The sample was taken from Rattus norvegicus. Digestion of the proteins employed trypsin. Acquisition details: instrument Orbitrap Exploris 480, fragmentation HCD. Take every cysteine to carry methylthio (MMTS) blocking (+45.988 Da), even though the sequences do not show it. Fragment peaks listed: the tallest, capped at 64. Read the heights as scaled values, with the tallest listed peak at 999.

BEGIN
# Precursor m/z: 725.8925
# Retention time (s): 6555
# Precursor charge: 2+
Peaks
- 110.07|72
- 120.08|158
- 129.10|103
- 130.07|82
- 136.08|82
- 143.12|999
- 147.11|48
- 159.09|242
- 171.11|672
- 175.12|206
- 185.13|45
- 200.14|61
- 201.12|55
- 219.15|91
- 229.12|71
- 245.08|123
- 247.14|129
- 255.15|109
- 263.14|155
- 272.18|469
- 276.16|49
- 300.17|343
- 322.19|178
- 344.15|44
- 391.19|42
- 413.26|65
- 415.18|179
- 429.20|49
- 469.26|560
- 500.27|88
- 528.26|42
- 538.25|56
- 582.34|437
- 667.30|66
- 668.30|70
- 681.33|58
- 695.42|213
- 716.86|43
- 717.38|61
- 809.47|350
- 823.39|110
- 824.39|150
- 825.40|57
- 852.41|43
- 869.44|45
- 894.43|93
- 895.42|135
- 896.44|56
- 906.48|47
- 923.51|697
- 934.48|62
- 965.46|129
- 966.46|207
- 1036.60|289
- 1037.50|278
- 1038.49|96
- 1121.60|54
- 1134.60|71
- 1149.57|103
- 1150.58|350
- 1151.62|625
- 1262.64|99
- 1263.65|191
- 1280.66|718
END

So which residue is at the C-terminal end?
It is arginine (R).

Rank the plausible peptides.
AVEDLNNLIFFR
Reliability: very strong, 99%

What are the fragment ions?
a2 143.12; y10 1280.66; y7 923.51; b2 171.11; y9 1151.62; y3 469.26; y4 582.34; y6 809.47; y8 1036.60; y5 695.42; y1 175.12; b4 415.18; y2 322.19; immonium F 120.08; int(ED) 245.08; y10-18 1262.64; a5 500.27; int(VE) 229.12; prec-17^2+ 717.38; int(VE-28) 201.12; y7-17 906.48; b8 869.44; int(VED) 344.15; b8-17 852.41; b5 528.26
Likely also present: WLLAAAGVEFDEK (2+, m/z 724.88): y1 147.11; y2 276.16; b2 300.17; b3 413.26; y4 538.25; y7 823.39; y9 965.46; y11 1149.57